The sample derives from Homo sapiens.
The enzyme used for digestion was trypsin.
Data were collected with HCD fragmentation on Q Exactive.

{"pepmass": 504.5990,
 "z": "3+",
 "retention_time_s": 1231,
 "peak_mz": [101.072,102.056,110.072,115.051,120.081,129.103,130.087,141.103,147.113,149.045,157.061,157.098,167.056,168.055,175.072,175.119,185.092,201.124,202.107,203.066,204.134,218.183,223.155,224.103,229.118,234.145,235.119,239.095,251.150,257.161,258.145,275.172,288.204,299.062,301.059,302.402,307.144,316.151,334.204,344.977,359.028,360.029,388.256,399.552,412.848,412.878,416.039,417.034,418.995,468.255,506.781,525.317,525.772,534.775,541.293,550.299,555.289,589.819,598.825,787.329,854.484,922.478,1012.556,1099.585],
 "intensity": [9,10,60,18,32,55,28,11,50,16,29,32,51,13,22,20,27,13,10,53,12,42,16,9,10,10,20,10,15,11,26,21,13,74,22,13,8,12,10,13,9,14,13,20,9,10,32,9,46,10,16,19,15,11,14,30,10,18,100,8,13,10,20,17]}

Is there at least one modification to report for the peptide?
Yes, the peptide is modified: a diglycine remnant of ubiquitin on K9.

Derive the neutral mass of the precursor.
That works out to 1510.775 Da: (m/z − 1.00728) × 3.

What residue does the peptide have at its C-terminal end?
Lysine, written K.

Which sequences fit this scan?
- SDIPSGTSK[GG]HLQK | 99%

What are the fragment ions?
immonium Q (101.072), immonium H (110.072), y1-H2O (129.103), y1-NH3 (130.087), y1 (147.113), a2 (175.072), b2 (203.066), y2-H2O (257.161), y2-NH3 (258.145), y2 (275.172), b3 (316.151), y3 (388.256), y10³⁺ (399.552), y8²⁺ (506.781), y4 (525.317), y9-H2O²⁺ (541.293), y9²⁺ (550.299), y10-H2O²⁺ (589.819), y10²⁺ (598.825), y6 (854.484), y8 (1012.556), y9 (1099.585)